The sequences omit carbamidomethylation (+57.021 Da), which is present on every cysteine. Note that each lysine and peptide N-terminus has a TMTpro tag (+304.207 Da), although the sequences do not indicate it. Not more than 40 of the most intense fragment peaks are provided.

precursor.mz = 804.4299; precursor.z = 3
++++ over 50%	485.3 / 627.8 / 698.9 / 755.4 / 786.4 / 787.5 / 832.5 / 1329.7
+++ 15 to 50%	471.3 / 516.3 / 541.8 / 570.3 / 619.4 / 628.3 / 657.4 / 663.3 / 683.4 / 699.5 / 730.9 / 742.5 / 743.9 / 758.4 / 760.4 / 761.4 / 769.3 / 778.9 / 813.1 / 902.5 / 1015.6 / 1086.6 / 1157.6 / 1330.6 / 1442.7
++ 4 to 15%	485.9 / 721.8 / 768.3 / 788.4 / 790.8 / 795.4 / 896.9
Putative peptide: DIVEAHLGDAALDGVDDLLR - firm
Modifications: only the fixed ones | Chemical formula: C98[13C]7H172N26[15N]2O36 | Mass error: +0.6 ppm | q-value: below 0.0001 | Organism: Streptomyces formicae | Observed mass: 2410.268 Da
Assignments: 485.3 -> b(6)++, 516.3 -> y(4), 541.8 -> b(7)++, 570.3 -> b(8)++ or y(11)-H2O++, 663.3 -> b(10)++, 698.9 -> b(11)++, 721.8 -> y(14)++, 755.4 -> b(12)++, 761.4 -> b(4), 787.5 -> y(7), 788.4 -> y(7) isotope, 790.8 -> y(15)++, 813.1 -> b(13)++, 832.5 -> b(5), 902.5 -> y(8), 1015.6 -> y(9), 1086.6 -> y(10), 1157.6 -> y(11), 1329.7 -> y(13), 1330.6 -> y(13) isotope, 1442.7 -> y(14)

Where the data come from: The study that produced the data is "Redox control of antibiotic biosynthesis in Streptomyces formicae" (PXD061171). Sample origin: Streptomyces formicae. Protease for the digest: trypsin. The spectra come from Orbitrap Eclipse, and fragmentation was by CID. Low-resolution MS/MS; allow 0.5 m/z on fragment masses.